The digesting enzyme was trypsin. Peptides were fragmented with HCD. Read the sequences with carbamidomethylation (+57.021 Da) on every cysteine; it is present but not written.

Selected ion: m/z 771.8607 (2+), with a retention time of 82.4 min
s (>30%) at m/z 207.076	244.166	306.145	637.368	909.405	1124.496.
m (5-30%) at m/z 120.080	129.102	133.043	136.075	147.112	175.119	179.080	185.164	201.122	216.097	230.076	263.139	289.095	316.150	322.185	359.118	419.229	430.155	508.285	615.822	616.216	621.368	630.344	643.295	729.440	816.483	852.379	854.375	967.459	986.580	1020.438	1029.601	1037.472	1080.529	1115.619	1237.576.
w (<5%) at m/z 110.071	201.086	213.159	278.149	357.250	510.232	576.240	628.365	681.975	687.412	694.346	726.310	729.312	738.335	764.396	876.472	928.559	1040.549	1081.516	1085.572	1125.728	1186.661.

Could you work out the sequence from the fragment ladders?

Neutral mass 1541.707 Da (precursor m/z 771.8607, 2+).

y series, C-terminal residue first, counted from water plus a proton (19.018):
y1 175.119: +156.101 = R
y2 322.185: +147.066 = F
y4 508.285: +186.100 = a gap that could be S + V
y6 738.335: +230.050 = tentatively D + D
y7 852.379: +114.044 = N
y8 909.405: +57.026 = G
y9 1037.472: +128.067 = Q
y10 1124.496: +87.024 = S
y11 1237.576: +113.080 = L/I
Spacing between the final y ion and MH+: 305.14 = unidentified residues

b series, N-terminal residue first, counted from a proton (1.007):
b1 207.076: +206.069 = Y with the terminal +43.01
b2 306.145: +99.069 = V
b3 419.229: +113.084 = L/I

That gives [Carbamyl]-YVLSQGN<gap 230.050><gap 186.100>FR; these steps do not settle the rest. Any L could be I.

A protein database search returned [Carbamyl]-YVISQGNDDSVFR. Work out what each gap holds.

Gap 230.050 -> DD (230.054)
Gap 186.100 -> SV (186.100)
Its calculated mass is 1541.711 Da, and the precursor gives 1541.707.

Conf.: very high
Fragment assignments: immonium F = 120.080; immonium Y = 136.075; y(1) = 175.119; a(1) = 179.080; int. VI-CO = 185.164; int. IS = 201.122; b(1) = 207.076; int. VI = 213.159; int. SQ = 216.097; int. ND = 230.076; a(2) = 278.149; b(2) = 306.145; y(2) = 322.185; b(3) = 419.229; y(4) = 508.285; y(9)-H2O++ = 510.232; y(6) = 738.335; y(7) = 852.379; y(8) = 909.405; y(9)-NH3 = 1020.438; y(9) = 1037.472; y(10) = 1124.496; y(11) = 1237.576